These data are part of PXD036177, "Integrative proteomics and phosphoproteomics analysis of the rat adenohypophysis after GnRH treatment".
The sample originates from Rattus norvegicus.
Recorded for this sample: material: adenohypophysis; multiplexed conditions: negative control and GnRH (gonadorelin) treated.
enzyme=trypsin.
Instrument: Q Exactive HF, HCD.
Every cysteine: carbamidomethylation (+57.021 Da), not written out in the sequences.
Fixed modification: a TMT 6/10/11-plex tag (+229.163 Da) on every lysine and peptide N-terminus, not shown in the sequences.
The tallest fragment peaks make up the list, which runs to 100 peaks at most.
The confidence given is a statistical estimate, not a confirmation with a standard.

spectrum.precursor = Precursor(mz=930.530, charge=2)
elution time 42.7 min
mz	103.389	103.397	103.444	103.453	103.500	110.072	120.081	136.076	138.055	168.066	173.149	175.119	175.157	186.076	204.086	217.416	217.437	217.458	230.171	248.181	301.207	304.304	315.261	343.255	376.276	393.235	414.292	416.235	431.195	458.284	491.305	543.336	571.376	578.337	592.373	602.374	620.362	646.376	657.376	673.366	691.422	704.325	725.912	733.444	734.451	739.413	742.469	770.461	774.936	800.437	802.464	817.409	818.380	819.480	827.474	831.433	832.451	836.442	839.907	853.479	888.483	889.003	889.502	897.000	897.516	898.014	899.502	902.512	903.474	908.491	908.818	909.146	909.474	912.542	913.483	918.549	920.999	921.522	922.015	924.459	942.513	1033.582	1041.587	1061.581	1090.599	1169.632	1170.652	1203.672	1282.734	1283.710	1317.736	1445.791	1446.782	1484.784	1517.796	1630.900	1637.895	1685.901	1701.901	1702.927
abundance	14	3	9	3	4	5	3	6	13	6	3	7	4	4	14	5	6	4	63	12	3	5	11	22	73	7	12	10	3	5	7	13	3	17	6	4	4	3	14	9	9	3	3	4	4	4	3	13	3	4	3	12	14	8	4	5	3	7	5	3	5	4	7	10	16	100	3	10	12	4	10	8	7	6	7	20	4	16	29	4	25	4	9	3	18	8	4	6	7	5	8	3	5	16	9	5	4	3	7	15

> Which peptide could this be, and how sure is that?
IAENLGDVQISDK
Match probability: 99%

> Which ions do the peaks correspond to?
| m/z | ion |
|---|---|
| 376.276 | y1 |
| 491.305 | y2 |
| 578.337 | y3 |
| 691.422 | y4 |
| 819.480 | y5 |
| 918.549 | y6 |
| 1033.582 | y7 |
| 1090.599 | y8 |
| 1203.672 | y9 |
| 1317.736 | y10 |
| 1446.782 | y11 |
| 1517.796 | y12 |
| 343.255 | b1 |
| 414.292 | b2 |
| 543.336 | b3 |
| 657.376 | b4 |
| 770.461 | b5 |
| 827.474 | b6 |
| 942.513 | b7 |
| 1041.587 | b8 |
| 1169.632 | b9 |
| 1282.734 | b10 |
| 1484.784 | b12 |
| 802.464 | y5-NH3 |
| 315.261 | a1 |
| 742.469 | a5 |
| 921.522 | precursor-H2O++ |
| 922.015 | precursor-NH3++ |
| 230.171 | intact tag |

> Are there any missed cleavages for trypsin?
No.